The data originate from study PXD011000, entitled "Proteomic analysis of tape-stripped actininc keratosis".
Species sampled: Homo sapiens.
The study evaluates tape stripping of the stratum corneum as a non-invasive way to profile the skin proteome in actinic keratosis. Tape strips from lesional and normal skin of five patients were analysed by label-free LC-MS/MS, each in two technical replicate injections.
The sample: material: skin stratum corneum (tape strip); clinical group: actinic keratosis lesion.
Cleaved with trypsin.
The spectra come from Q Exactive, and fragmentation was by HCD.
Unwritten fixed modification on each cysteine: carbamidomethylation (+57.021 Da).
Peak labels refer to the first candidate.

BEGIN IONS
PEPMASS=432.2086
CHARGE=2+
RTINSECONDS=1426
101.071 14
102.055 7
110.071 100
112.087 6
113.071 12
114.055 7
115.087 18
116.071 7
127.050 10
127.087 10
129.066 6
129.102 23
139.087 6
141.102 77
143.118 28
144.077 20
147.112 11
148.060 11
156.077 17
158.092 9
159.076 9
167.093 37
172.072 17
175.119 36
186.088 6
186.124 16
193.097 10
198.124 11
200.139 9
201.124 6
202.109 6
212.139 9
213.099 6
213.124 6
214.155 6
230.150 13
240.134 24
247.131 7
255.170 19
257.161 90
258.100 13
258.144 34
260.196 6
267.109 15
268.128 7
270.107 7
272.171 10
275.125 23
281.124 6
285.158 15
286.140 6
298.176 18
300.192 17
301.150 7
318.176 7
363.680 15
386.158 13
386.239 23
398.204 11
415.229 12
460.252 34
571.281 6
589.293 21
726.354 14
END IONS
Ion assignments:
m/z 175.119: y1
m/z 460.252: y4
m/z 589.293: y5
m/z 726.354: y6
m/z 363.680: y6++
m/z 275.125: b2
m/z 158.092: y1-NH3
m/z 571.281: y5-H2O
m/z 386.158: b3-H2O
m/z 247.131: a2
m/z 268.128: internal-PST-H2O
m/z 286.140: internal-PST
m/z 102.055: immonium E
m/z 110.071: immonium H
m/z 112.087: immonium R-NH3
Proposed peptide: HHEPSTR, 95%
Mods: none; Precursor mass error: -2.2 ppm; Explained intensity: 28%; Protein's organism: Homo sapiens; Measured neutral mass: 862.403 Da; Order taken from the database: P4-T6